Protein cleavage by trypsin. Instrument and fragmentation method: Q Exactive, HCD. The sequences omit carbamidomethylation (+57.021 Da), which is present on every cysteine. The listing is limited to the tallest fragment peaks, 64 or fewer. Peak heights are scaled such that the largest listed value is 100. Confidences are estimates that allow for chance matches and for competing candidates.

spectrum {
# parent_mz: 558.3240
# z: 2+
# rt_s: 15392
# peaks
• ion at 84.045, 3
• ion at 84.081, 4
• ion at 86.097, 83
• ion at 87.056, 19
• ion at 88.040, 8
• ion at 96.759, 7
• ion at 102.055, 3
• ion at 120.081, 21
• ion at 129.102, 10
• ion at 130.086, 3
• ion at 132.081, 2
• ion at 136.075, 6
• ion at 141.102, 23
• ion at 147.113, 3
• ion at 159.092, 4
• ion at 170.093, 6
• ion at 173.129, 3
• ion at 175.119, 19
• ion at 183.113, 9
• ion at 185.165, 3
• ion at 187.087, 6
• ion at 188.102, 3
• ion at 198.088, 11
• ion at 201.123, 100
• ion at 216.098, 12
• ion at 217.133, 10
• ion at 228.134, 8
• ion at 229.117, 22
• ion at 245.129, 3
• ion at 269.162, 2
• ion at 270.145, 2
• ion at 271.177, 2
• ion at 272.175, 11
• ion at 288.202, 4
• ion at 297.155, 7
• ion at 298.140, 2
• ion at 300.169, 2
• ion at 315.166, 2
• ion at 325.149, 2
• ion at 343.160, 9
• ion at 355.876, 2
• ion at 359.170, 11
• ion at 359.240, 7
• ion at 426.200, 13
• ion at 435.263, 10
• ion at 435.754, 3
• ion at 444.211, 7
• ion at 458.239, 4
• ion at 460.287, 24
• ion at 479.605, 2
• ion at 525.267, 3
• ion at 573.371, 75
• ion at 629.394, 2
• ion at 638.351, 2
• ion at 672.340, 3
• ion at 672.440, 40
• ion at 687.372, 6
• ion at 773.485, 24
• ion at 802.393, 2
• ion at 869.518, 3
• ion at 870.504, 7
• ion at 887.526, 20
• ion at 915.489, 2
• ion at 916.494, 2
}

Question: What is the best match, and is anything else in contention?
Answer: DLNTVLTAIR
Certainty: secure

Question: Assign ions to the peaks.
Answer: 86.097 is imm. L/I | 87.056 is imm. N | 88.040 is a1 | 175.119 is y1 | 188.102 is internal NT-CO | 198.088 is internal NT-H2O | 201.123 is a2 | 216.098 is internal NT | 228.134 is internal LN | 229.117 is b2 | 271.177 is y2-NH3 | 288.202 is y2 | 315.166 is a3 | 325.149 is b3-H2O | 343.160 is b3 | 359.240 is y3 | 426.200 is b4-H2O | 435.263 is y8-H2O++ | 435.754 is y8-NH3++ | 444.211 is b4 | 460.287 is y4 | 525.267 is b5-H2O | 573.371 is y5 | 638.351 is b6-H2O | 672.440 is y6 | 773.485 is y7 | 869.518 is y8-H2O | 870.504 is y8-NH3 | 887.526 is y8

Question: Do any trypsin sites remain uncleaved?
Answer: Missed cleavages: none.

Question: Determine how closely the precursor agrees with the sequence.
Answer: The mass error is -1.1 ppm, as the calculated m/z is 558.3246.

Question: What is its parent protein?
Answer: Importin subunit alpha (TRIADDRAFT_56212, B3RXH6, Trichoplax adhaerens), residues 84 to 93.

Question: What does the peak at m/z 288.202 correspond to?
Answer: Assignment for m/z 288.202: y2, i.e. the last 2 residues (IR), charge 1+.